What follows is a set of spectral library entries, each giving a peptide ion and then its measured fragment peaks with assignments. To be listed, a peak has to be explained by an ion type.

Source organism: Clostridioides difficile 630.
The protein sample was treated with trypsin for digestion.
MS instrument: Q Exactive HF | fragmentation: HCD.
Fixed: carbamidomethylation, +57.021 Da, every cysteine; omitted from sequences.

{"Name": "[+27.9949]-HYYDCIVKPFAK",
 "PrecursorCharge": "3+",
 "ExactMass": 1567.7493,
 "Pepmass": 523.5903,
 "peakList": [[110.072, 43, "Imm-H"], [120.081, 7, "Imm-F"], [129.103, 100, "y1-H2O"], [130.087, 37, "y1-NH3"], [133.043, 10, "Imm-C(cam)"], [136.076, 42, "Imm-Y"], [138.066, 4, "a1"], [147.113, 40, "y1"], [166.062, 40, "b1"], [200.140, 9, "y2-H2O"], [201.123, 3, "y2-NH3"], [217.134, 16, "internal-PF-CO"], [218.151, 22, "y2"], [245.129, 14, "internal-PF"], [301.130, 8, "a2"], [316.165, 14, "internal-PFA"], [329.123, 19, "b2"], [365.216, 4, "y3"], [444.259, 13, "y4-H2O"], [462.272, 52, "y4"], [492.185, 4, "b3"], [589.208, 7, "b4-H2O"], [590.366, 12, "y5"], [607.214, 25, "b4"], [689.433, 21, "y6"], [739.252, 11, "a5"], [749.228, 5, "b5-H2O"], [767.245, 20, "b5"], [880.331, 4, "b6"], [979.398, 5, "b7"], [1077.579, 4, "y9"]]}
Conf.: 90%